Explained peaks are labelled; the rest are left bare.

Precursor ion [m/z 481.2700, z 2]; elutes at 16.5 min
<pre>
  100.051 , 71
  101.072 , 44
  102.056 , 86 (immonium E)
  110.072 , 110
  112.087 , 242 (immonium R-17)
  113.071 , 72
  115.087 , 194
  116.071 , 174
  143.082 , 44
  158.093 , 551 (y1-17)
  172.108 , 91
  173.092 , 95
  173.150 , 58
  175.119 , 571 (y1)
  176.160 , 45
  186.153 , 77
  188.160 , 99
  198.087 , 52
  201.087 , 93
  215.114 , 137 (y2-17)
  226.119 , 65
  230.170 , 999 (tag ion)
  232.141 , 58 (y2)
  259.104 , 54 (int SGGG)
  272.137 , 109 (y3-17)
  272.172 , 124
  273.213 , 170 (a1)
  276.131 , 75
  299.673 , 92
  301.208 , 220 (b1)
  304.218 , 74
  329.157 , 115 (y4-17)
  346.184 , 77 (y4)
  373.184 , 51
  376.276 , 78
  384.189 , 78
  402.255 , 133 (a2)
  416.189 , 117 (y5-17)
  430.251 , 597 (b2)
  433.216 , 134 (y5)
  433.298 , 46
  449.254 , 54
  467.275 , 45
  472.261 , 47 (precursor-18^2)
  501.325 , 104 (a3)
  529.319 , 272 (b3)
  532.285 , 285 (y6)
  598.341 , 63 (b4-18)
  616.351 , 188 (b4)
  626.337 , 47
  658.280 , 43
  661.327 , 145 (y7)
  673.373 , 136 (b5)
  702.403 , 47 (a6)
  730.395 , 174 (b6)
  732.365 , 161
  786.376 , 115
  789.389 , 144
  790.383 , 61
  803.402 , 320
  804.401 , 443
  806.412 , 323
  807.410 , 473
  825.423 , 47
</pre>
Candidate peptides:
1. (tmt)-AEVSGGGR (high, 99%)
Mods: a TMT 6/10/11-plex tag on the N-terminus; Chemical formula: C36[13C]4H69N12[15N]O14; Matched intensity: 58%; Backbone bonds with an ion: 7 of 7; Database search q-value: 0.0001; Protein: Large ribosomal subunit protein uL4m (Mrpl4, Q9DCU6)

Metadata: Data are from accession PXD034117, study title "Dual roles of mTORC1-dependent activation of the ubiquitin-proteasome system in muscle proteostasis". Taxonomy: Mus musculus. The sample: material: skeletal muscle. Enzymatic digestion was performed using trypsin. Which instrument? Q Exactive HF.